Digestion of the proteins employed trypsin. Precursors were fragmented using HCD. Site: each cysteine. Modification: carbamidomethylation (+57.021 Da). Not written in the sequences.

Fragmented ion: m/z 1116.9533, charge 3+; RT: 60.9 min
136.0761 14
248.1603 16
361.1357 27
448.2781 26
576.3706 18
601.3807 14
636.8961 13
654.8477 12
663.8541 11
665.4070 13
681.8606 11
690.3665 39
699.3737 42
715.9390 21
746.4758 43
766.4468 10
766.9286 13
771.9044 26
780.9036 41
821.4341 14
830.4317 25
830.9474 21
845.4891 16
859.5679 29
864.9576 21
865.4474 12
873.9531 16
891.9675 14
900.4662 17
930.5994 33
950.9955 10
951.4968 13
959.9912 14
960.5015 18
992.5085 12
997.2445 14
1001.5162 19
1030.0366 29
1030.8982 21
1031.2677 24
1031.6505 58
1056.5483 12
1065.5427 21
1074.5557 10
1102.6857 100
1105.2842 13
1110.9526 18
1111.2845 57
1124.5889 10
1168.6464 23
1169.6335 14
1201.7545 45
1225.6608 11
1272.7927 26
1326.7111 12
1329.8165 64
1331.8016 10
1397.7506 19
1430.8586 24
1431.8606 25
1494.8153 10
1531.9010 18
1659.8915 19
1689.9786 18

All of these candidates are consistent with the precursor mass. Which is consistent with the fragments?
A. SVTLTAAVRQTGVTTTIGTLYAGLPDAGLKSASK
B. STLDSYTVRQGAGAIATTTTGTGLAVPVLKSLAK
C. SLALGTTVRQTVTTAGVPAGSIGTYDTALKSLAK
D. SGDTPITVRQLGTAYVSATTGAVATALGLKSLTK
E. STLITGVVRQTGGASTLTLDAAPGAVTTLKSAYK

D, that is, SGDTPITVRQLGTAYVSATTGAVATALGLKSLTK. Ion types: b and y; matched: 1 for A, 0 for B, 1 for C, 34 for D and 0 for E.

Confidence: confident, 99%
Labelled peaks:
* 136.0761 = immonium Y
* 248.1603 = y2
* 361.1357 = b4
* 448.2781 = y4
* 576.3706 = y5
* 601.3807 = y12(2+)
* 636.8961 = y13(2+)
* 654.8477 = b13-18(2+)
* 663.8541 = b13(2+)
* 665.4070 = y14(2+)
* 690.3665 = b14-18(2+)
* 699.3737 = b14(2+)
* 715.9390 = y15(2+)
* 746.4758 = y7
* 766.4468 = y16(2+)
* 771.9044 = b15-18(2+)
* 780.9036 = b15(2+)
* 821.4341 = b16-18(2+)
* 830.4317 = b16(2+)
* 845.4891 = y18(2+)
* 859.5679 = y8
* 864.9576 = b17-18(2+)
* 865.4474 = b17-17(2+)
* 873.9531 = b17(2+)
* 900.4662 = b18-18(2+)
* 930.5994 = y9
* 950.9955 = b19-18(2+)
* 951.4968 = b19-17(2+)
* 959.9912 = b19(2+)
* 960.5015 = b19(2+) iso1
* 1001.5162 = b20-18(2+)
* 1030.0366 = b21-18(2+)
* 1031.6505 = y10
* 1065.5427 = b22-18(2+)
* 1074.5557 = b22(2+)
* 1102.6857 = y11
* 1110.9526 = p-18(3+)
* 1111.2845 = p-17(3+)
* 1168.6464 = b11
* 1201.7545 = y12
* 1225.6608 = b12
* 1272.7927 = y13
* 1326.7111 = b13
* 1329.8165 = y14
* 1397.7506 = b14
* 1430.8586 = y15
* 1431.8606 = y15 iso1
* 1494.8153 = b31(2+)
* 1531.9010 = y16
* 1659.8915 = b16
* 1689.9786 = y18